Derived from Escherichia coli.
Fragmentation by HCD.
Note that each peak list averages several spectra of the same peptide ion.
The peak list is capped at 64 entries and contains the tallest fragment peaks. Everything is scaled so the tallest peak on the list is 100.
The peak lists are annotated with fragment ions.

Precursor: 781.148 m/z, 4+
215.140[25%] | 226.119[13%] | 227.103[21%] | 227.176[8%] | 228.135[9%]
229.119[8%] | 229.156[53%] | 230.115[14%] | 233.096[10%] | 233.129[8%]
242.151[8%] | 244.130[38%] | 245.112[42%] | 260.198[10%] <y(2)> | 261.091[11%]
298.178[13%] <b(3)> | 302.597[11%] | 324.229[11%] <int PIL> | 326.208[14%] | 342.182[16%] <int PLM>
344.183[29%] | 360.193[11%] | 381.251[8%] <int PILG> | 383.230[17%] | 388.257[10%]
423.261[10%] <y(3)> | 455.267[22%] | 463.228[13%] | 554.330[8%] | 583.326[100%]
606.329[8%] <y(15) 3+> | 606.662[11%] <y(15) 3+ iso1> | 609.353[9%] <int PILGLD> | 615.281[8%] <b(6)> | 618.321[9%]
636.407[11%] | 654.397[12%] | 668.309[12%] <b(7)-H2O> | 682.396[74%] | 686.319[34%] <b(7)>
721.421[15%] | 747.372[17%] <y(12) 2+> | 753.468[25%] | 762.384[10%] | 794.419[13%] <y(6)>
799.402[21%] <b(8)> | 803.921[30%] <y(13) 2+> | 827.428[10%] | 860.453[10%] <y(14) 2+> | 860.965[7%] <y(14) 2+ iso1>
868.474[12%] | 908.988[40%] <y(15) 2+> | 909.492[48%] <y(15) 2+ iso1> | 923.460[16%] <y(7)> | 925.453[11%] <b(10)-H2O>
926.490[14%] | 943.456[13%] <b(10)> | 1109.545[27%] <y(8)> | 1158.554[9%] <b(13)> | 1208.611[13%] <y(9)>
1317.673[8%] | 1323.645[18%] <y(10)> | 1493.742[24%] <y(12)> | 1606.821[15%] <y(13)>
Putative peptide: SPLMGEAISGASGFPILGLDVWEHAYYLK
Confidence in the match: high
Also possible: none
Elemental formula: C146H217N33O41S | Order not fixed by the main ion series: S1-L3, M4-E6, S9-G10, A11-G13, G18-L19, H24-Y26, L28-K29